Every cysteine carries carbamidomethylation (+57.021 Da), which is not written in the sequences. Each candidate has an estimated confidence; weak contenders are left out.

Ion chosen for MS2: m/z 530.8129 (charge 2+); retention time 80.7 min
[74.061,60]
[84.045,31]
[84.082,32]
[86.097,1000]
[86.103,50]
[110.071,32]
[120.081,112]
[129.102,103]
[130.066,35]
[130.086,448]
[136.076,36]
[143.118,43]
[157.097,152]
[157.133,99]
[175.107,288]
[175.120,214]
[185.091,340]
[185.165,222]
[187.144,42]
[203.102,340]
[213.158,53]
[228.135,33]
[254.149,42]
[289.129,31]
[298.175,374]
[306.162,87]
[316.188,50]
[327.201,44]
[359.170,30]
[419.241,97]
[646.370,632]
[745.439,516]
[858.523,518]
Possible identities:
  TTLVNLIMR (0.99)
Modified residues: none | Error: +0.2 ppm | Matched intensity: 79% | Bonds covered: 6 of 8 | Precursor neutral mass: 1059.611 Da
Peaks accounted for:
* 86.097 = immonium L/I
* 646.370 = y5
* 858.523 = y7
* 745.439 = y6
* 298.175 = b3-H2O
* 185.091 = b2-H2O
* 203.102 = b2
* 175.107 = a2
* 185.165 = int(LV-CO)
* 175.120 = y1
* 419.241 = y3
* 306.162 = y2
* 74.061 = a1
* 213.158 = int(LV)
* 316.188 = b3
* 327.201 = int(LVN)
* 228.135 = int(NL)
* 289.129 = y2-NH3

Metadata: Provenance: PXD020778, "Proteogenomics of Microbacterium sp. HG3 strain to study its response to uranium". organism=Microbacterium sp. Experimental condition: strain: HG3. Protease for the digest: trypsin. Measurements were performed with Q Exactive HF as the instrument.